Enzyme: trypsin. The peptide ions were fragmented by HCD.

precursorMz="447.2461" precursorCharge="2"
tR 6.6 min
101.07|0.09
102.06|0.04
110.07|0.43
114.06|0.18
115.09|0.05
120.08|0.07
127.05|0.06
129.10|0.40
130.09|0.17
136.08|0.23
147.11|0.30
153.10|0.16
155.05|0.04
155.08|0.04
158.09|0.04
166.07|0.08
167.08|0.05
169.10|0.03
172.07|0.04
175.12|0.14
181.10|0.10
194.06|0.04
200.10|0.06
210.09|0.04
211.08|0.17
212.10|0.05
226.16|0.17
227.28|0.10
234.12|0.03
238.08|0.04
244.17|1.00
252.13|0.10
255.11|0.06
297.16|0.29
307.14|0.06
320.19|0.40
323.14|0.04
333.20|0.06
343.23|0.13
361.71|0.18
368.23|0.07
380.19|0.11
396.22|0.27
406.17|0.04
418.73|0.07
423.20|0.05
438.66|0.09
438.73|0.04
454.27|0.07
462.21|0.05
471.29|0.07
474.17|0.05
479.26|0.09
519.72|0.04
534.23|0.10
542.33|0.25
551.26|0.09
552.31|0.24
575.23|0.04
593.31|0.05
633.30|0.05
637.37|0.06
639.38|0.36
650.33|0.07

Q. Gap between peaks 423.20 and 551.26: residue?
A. With a residue mass of 128.06, glutamine (Q) matches the gap of 128.06.

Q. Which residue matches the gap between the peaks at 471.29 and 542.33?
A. Delta = 71.04; match: alanine (A) (residue mass 71.04).

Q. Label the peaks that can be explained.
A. {"147.11": "y1", "244.17": "y2", "343.23": "y3", "471.29": "y4", "542.33": "y5", "639.38": "y6", "320.19": "y6^2", "361.71": "y7^2", "418.73": "y8^2", "172.07": "b2", "255.11": "b3", "423.20": "b5", "551.26": "b6", "650.33": "b7", "129.10": "y1-H2O", "130.09": "y1-NH3", "226.16": "y2-H2O", "454.27": "y4-NH3", "155.05": "b2-NH3", "238.08": "b3-NH3", "406.17": "b5-NH3", "534.23": "b6-NH3", "633.30": "b7-NH3", "438.73": "precursor-NH3^2", "153.10": "int. T(-h2o)P-CO", "169.10": "int. PA", "181.10": "int. T(-h2o)P", "200.10": "int. AQ", "234.12": "int. T(-h2o)PA-H2O", "252.13": "int. T(-h2o)PA", "297.16": "int. PAQ", "380.19": "int. T(-h2o)PAQ", "396.22": "int. PAQV", "101.07": "immonium Q"}

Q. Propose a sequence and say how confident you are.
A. GNT(-h2o)PAQVPK
P(correct): 0.90

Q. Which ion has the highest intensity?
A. The peak at m/z 244.17 is y2: the last 2 residues (PK), charge 1+.

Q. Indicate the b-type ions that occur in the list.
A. b2, b3, b5, b6 and b7.